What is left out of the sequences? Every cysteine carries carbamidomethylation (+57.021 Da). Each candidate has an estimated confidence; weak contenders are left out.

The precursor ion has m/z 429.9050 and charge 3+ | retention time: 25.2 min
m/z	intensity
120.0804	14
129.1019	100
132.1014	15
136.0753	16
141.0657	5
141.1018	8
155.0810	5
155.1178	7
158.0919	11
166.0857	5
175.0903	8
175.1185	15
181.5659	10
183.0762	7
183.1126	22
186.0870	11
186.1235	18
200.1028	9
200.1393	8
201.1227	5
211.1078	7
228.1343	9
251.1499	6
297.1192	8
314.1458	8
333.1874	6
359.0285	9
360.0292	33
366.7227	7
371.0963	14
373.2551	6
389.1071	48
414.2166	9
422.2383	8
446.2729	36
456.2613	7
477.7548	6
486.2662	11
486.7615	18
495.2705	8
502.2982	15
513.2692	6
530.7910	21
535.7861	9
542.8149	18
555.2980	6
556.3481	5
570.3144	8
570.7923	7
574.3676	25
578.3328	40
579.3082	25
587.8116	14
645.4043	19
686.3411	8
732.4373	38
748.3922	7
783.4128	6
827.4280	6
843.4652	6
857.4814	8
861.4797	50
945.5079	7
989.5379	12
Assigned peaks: 861.4797 (y8) | 732.4373 (y7) | 446.2729 (y4) | 574.3676 (y5) | 530.7910 (y10++) | 645.4043 (y6) | 486.7615 (y9-NH3++) | 132.1014 (y1) | 587.8116 (y11++) | 989.5379 (y9) | 486.2662 (y9-H2O++) | 228.1343 (b2) | 422.2383 (y8-H2O++) | 200.1393 (a2) | 314.1458 (int(NAQ)) | 495.2705 (y9++) | 211.1078 (b2-NH3) | 366.7227 (y7++) | 843.4652 (y8-H2O)
Leading candidate: LNAQESAKSARL
Reliability: 99%
Could also be: none
Elemental formula: C53H94N18O19
Mass error: -0.8 ppm
Matched intensity: 35%
Cleavages seen: 9 of 11
Protein match: Staphylococcal nuclease domain-containing protein 1 (SND1, Q7KZF4)
Residues whose order the peaks leave open: S9-R11

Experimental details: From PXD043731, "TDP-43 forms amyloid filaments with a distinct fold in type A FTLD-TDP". In terms of species, the sample is from Homo sapiens. Cleavage enzyme: chymotrypsin. Spectra were acquired by HCD fragmentation; the instrument was Orbitrap Eclipse.